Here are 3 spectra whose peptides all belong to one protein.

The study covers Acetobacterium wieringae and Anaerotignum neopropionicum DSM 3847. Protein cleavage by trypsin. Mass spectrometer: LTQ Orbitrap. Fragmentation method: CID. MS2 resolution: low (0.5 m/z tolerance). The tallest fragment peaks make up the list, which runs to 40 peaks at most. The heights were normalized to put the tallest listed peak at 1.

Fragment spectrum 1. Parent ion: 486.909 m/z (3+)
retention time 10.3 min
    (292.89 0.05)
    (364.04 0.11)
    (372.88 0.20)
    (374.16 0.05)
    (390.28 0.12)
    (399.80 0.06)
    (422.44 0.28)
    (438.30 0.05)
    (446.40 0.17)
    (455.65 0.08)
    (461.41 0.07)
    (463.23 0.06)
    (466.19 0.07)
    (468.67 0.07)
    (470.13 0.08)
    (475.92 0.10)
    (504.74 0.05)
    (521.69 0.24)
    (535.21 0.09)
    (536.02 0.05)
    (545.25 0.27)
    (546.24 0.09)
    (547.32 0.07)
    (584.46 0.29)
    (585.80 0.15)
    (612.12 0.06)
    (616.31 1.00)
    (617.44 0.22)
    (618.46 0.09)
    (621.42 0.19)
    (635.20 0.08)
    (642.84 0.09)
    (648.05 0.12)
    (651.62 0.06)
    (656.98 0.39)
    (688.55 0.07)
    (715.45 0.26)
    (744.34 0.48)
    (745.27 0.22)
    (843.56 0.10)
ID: RSSDVAVC[Carbamidomethyl]GHTAAK, 99%
Explained peaks:
| m/z | ion |
|---|---|
| 292.89 | y6²⁺ |
| 372.88 | y7²⁺ |
| 390.28 | y4 |
| 422.44 | y8²⁺ |
| 446.40 | b4 |
| 535.21 | b10²⁺ |
| 545.25 | b5 |
| 546.24 | b5+i |
| 584.46 | y6 |
| 585.80 | b11²⁺ |
| 616.31 | b6 |
| 617.44 | b6+i |
| 621.42 | b12²⁺ |
| 648.05 | b13-H2O²⁺ |
| 656.98 | b13²⁺ |
| 715.45 | b7 |
| 744.34 | y7 |
| 745.27 | y7+i |
| 843.56 | y8 |

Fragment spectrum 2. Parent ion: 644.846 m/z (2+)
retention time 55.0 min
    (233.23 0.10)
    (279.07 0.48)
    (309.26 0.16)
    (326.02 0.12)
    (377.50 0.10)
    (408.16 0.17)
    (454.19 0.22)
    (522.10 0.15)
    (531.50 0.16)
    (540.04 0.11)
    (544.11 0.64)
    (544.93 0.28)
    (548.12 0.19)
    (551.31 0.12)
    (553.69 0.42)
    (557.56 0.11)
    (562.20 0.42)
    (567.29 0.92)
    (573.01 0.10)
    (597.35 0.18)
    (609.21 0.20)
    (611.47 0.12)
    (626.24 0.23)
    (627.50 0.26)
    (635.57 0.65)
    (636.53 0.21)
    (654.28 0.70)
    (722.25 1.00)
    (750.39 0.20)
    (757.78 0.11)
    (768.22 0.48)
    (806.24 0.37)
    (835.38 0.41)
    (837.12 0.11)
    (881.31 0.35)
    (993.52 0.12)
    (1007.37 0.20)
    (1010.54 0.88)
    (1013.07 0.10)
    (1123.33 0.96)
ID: DLPQLSNLELF, 99%
Explained peaks:
| m/z | ion |
|---|---|
| 279.07 | y2 |
| 326.02 | b3 |
| 408.16 | y3 |
| 454.19 | b4 |
| 567.29 | b5 |
| 626.24 | a6 |
| 635.57 | p-H2O²⁺ |
| 654.28 | b6 |
| 722.25 | y6 |
| 750.39 | b7-H2O |
| 768.22 | b7 |
| 835.38 | y7 |
| 881.31 | b8 |
| 993.52 | b9-NH3 |
| 1010.54 | b9 |

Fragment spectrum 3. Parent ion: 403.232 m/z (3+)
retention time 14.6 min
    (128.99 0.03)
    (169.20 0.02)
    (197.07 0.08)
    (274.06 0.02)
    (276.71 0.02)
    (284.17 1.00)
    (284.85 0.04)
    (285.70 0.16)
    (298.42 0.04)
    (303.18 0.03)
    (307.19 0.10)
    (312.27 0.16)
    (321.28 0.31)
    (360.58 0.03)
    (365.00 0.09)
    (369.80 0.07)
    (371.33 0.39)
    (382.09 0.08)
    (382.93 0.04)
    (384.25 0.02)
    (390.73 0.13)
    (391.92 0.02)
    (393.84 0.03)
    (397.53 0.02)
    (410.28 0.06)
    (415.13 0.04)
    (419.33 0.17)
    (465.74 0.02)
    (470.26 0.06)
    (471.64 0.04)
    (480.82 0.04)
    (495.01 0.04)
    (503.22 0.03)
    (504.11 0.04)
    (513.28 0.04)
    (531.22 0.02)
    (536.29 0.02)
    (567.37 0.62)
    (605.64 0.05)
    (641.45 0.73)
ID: AKGESPAPVPVR, 99%
Explained peaks:
| m/z | ion |
|---|---|
| 274.06 | y2 |
| 284.17 | y5²⁺ |
| 285.70 | b6²⁺ |
| 312.27 | b7-H2O²⁺ |
| 321.28 | b7²⁺ |
| 369.80 | b8²⁺ |
| 371.33 | y3 |
| 419.33 | b9²⁺ |
| 470.26 | y4 |
| 567.37 | y5 |
| 641.45 | b7 |

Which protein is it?
Propanediol dehydratase medium subunit (pduD, A0A1F2PFP7, Acetobacterium wieringae).

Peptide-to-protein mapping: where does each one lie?
RSSDVAVCGHTAAK (99-112), DLPQLSNLELF (134-144), AKGESPAPVPVR (166-177).

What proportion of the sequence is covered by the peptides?
A total of 37 of 215 residues (17%).